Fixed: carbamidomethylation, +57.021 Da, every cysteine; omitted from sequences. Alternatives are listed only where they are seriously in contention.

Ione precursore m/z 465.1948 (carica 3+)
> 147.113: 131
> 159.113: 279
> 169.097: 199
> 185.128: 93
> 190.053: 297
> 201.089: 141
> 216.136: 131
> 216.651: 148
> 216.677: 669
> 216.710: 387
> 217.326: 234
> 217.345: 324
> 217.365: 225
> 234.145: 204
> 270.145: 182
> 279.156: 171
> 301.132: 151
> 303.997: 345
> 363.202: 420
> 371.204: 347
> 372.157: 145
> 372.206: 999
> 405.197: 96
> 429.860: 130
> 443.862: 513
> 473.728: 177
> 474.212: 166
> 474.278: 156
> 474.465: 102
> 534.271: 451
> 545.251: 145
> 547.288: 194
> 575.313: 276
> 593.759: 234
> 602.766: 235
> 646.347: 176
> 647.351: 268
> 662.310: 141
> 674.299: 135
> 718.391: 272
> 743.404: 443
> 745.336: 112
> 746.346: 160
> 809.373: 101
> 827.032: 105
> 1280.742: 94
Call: [Acetyl]-M[Oxidation]EEHFDERDK 90%
Elemental formula: C57H84N16O23S
Precursor mass error: +0.7 ppm
Share of listed intensity explained: 19%
From protein: Serine/threonine-protein kinase DCLK1a isoform X1 (dclk1a, A0AC58GK97)
Position in protein: 1-10
Residues the ladder does not order: E7-D9
Annotation: 147.113 is y1, 190.053 is b1, 405.197 is y6 2+, 443.862 is prec-CH4SO 3+, 473.728 is y7 2+, 547.288 is y4, 593.759 is y9-H2O 2+, 602.766 is y9 2+, 662.310 is y5, 809.373 is y6

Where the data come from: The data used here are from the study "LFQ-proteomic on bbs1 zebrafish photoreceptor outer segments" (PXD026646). The sample was prepared from Danio rerio. Recorded for this sample: material: photoreceptor outer segments (retina); genotype: wild type sibling; time: adult, 5 months; extract: sucrose gradient enriched outer segments. Peptides were produced with trypsin as the protease. Instrument: Q Exactive HF (fragmentation by HCD).